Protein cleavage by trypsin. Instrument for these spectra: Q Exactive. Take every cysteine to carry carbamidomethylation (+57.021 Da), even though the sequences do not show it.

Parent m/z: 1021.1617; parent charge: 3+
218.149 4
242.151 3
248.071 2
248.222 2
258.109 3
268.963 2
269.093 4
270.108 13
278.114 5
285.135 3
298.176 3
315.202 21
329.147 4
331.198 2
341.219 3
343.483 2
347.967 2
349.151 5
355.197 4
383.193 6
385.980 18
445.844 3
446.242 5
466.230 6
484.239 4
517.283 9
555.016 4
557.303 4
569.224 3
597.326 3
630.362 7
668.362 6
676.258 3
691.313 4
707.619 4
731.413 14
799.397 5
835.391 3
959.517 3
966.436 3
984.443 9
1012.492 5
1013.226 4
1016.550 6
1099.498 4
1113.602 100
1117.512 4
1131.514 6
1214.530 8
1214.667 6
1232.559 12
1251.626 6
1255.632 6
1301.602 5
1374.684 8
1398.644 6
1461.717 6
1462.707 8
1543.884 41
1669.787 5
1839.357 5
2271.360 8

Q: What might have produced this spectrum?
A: EGLN(+0.98)GDLFHFTPSLASCTPGDITLAMPAK
Assignment confidence: probable, 90%

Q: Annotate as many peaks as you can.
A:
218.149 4 y2
242.151 3 ?
248.071 2 int(SC)
248.222 2 ?
258.109 3 ?
268.963 2 ?
269.093 4 ?
270.108 13 int(PGD)
278.114 5 ?
285.135 3 int(FH)
298.176 3 y3-NH3
315.202 21 y3
329.147 4 ?
331.198 2 ?
341.219 3 ?
343.483 2 ?
347.967 2 ?
349.151 5 ?
355.197 4 ?
383.193 6 int(PGDI)
385.980 18 ?
445.844 3 ?
446.242 5 y4
466.230 6 ?
484.239 4 int(PGDIT)
517.283 9 y5
555.016 4 ?
557.303 4 y11++
569.224 3 b6-H2O
597.326 3 int(PGDITL)
630.362 7 y6
668.362 6 ?
676.258 3 ?
691.313 4 ?
707.619 4 ?
731.413 14 y7
799.397 5 ?
835.391 3 b16-H2O++
959.517 3 y9
966.436 3 b9-H2O
984.443 9 b9
1012.492 5 ?
1013.226 4 ?
1016.550 6 y10
1099.498 4 ?
1113.602 100 y11
1117.512 4 ?
1131.514 6 b10
1214.530 8 b11-H2O
1214.667 6 y12
1232.559 12 b11
1251.626 6 ?
1255.632 6 ?
1301.602 5 ?
1374.684 8 y13
1398.644 6 b13-H2O
1461.717 6 y14
1462.707 8 ?
1543.884 41 ?
1669.787 5 b16-H2O
1839.357 5 ?
2271.360 8 ?

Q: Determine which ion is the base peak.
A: m/z 1113.602 corresponds to y11, i.e. the last 11 residues (PGDITLAMPAK), charge 1+.

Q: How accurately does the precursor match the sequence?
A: The calculated m/z comes out at 1021.1597, for an error of +2.0 ppm.

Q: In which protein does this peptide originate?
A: Pyridine nucleotide-disulfide oxidoreductase (FUT82_09305, A0A0B7GWH3, Treponema phagedenis), residues 316 to 344.